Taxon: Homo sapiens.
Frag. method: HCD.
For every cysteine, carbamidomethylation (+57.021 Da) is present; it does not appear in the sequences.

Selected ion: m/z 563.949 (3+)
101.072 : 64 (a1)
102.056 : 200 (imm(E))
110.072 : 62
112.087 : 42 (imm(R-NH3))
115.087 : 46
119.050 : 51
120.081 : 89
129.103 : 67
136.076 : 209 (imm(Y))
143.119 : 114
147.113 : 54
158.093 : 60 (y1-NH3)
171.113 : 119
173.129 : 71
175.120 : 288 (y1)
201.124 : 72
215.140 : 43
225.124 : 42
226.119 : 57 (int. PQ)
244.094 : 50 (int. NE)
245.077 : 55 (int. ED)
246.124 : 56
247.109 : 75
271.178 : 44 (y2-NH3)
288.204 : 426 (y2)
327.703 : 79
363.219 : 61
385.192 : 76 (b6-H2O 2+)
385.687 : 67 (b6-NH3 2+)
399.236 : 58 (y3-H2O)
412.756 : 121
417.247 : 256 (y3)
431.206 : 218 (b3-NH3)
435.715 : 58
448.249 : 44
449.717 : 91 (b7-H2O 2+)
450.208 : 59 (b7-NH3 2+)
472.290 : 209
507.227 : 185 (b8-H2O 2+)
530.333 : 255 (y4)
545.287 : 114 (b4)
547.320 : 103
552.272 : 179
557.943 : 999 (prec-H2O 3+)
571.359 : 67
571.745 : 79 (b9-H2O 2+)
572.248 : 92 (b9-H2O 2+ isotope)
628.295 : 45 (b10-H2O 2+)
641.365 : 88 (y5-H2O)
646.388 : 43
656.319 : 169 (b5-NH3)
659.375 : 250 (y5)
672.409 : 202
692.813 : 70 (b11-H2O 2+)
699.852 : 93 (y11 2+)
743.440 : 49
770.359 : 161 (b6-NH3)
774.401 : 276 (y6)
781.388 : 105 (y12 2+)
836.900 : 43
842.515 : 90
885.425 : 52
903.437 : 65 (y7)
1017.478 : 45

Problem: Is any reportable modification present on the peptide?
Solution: No.

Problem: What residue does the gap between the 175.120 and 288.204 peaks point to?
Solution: The distance between the peaks is 113.084, which fits the residue mass of leucine or isoleucine (L/I), 113.084.

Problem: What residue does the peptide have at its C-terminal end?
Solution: Arginine (R)

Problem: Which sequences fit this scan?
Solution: QYRPQNEDELELR
How sure: high

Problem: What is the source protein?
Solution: Vinexin (SORBS3, O60504), residues 622 to 634.

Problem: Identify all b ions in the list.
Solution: b4.

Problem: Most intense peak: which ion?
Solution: Ion: prec-H2O 3+. m/z: 557.943. Corresponds to the whole peptide after loss of water.